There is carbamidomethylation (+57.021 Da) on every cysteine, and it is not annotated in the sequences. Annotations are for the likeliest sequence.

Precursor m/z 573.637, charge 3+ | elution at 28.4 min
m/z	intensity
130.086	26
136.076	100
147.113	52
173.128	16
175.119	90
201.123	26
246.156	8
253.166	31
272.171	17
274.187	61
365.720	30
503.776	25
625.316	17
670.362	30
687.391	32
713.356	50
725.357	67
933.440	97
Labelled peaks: imm. Y at 136.076; b9 at 933.440; y1 at 175.119; y14++ at 725.357; b7 at 713.356; y6 at 687.391; b2-NH3 at 253.166; y6-NH3 at 670.362; int. VT at 201.123; y9++ at 503.776; y2 at 272.171; y12++ at 625.316; int. VT-CO at 173.128
Best match: LRAEGGEYGVTTGRPR
Reliability: 90%
Mods: none
Backbone bonds with an ion: 7 of 15
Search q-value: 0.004
Neutral mass: 1717.889 Da
Residues whose order the peaks leave open: L1-R2, A3-E4, G5-E7, Y8-G9, T11-R14

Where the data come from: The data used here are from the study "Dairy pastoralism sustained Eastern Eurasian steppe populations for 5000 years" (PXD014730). Recorded for this sample: organism: Homo sapiens (ancient); material: dental calculus; extract: demineralized, SP3 protein extraction. Proteins were subjected to digestion with trypsin. Spectrometer: Q Exactive.